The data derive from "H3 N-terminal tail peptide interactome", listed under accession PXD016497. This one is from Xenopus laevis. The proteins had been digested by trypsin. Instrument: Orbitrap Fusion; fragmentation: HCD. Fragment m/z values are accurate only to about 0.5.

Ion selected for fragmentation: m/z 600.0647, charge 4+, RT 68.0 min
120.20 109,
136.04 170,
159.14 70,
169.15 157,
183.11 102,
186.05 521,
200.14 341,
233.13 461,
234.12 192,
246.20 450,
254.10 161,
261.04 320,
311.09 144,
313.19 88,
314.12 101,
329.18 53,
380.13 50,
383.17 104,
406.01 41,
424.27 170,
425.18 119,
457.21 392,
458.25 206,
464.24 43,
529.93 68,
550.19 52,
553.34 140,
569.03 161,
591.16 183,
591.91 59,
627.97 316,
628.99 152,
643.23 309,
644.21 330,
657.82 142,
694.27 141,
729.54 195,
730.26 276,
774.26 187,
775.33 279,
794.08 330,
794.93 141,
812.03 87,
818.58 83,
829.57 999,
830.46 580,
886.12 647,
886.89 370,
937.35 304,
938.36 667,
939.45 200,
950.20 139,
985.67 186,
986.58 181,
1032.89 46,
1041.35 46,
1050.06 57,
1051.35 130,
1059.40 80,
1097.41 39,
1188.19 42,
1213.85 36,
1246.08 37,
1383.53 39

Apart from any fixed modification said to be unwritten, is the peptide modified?
No reportable modification.

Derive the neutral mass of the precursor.
From (m/z − 1.00728) × 4 we get 2396.230 Da.

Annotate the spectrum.
246.20: y2
694.27: y12 2+
729.54: y13 2+
794.08: y14 2+
529.93: y14 3+
829.57: y15 2+
553.34: y15 3+
886.12: y16 2+
591.16: y16 3+
950.20: y17 2+
985.67: y18 2+
1050.06: y19 2+
186.05: b2
314.12: b6 2+
169.15: b2-NH3

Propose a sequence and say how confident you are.
#1 ANLEAQIAEAEERGELALKDAR, 99%

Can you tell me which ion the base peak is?
The identity of the m/z 829.57 peak is y15 2+: the last 15 residues (AEAEERGELALKDAR), charge 2+.

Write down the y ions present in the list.
y2, y12, y13, y14, y15, y16, y17, y18 and y19.

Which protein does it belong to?
Keratin, type II cytoskeletal 8 (P08776), residues 337 to 358; the same sequence is also encoded elsewhere (other genes: 2).

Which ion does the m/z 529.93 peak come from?
What appears at m/z 529.93 is y14 3+, namely the last 14 residues (EAEERGELALKDAR), charge 3+.